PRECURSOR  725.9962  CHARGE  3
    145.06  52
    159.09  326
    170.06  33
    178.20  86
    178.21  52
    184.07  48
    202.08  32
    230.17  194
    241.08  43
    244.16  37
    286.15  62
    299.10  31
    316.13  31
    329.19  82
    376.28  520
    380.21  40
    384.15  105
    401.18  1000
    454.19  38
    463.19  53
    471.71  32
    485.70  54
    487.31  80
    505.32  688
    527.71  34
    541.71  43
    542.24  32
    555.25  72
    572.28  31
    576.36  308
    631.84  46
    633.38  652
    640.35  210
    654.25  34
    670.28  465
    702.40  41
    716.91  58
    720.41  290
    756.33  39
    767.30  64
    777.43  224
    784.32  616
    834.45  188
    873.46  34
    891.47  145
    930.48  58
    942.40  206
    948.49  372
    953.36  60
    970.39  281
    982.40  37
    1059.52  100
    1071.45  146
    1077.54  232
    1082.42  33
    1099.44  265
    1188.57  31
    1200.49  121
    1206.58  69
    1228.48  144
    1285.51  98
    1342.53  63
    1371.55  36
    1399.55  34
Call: REDPGDNWEEGGGGSGAEK(tmt) - 0.99
Monoisotopic mass: 2174.9668 Da
Error: +0.0 ppm
Explained intensity: 90%
Backbone bonds with an ion: 16 of 18
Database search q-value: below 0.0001
From protein: Protein CDV3 (Cdv3, Q4VAA2)
Protein positions: 141-159
Organism: Mus musculus
Neutral mass: 2174.967 Da
Residues the ladder does not order: R1-E2, P4-G5
Marked peaks:
    145.06  52 "GS internal"
    159.09  326 "W immonium"
    170.06  33 "unknown"
    178.20  86 "unknown"
    178.21  52 "unknown"
    184.07  48 "GGS-H2O internal"
    202.08  32 "GGS internal"
    230.17  194 "cleaved tag"
    241.08  43 "unknown"
    244.16  37 "y2-H2O++"
    286.15  62 "b2"
    299.10  31 "unknown"
    316.13  31 "WE internal"
    329.19  82 "unknown"
    376.28  520 "y1"
    380.21  40 "y6-H2O++"
    384.15  105 "b3-NH3"
    401.18  1000 "b3"
    454.19  38 "unknown"
    463.19  53 "unknown"
    471.71  32 "unknown"
    485.70  54 "b8++"
    487.31  80 "y2-H2O"
    505.32  688 "y2"
    527.71  34 "unknown"
    541.71  43 "b9-NH3++"
    542.24  32 "unknown"
    555.25  72 "b5"
    572.28  31 "unknown"
    576.36  308 "y3"
    631.84  46 "unknown"
    633.38  652 "y4"
    640.35  210 "unknown"
    654.25  34 "unknown"
    670.28  465 "b6"
    702.40  41 "y5-H2O"
    716.91  58 "unknown"
    720.41  290 "y5"
    756.33  39 "a7"
    767.30  64 "b7-NH3"
    777.43  224 "y6"
    784.32  616 "b7"
    834.45  188 "y7"
    873.46  34 "y8-H2O"
    891.47  145 "y8"
    930.48  58 "y9-H2O"
    942.40  206 "a8"
    948.49  372 "y9"
    953.36  60 "unknown"
    970.39  281 "b8"
    982.40  37 "unknown"
    1059.52  100 "y10-H2O"
    1071.45  146 "a9"
    1077.54  232 "y10"
    1082.42  33 "b9-NH3"
    1099.44  265 "b9"
    1188.57  31 "y11-H2O"
    1200.49  121 "a10"
    1206.58  69 "y11"
    1228.48  144 "b10"
    1285.51  98 "b11"
    1342.53  63 "b12"
    1371.55  36 "a13"
    1399.55  34 "b13"

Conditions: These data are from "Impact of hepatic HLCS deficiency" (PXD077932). This one is from Mus musculus. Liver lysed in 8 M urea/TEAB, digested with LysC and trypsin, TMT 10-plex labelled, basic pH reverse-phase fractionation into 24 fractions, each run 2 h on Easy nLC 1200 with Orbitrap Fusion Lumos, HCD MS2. The digestion used trypsin. Fragmentation: HCD; instrument: Orbitrap Fusion Lumos.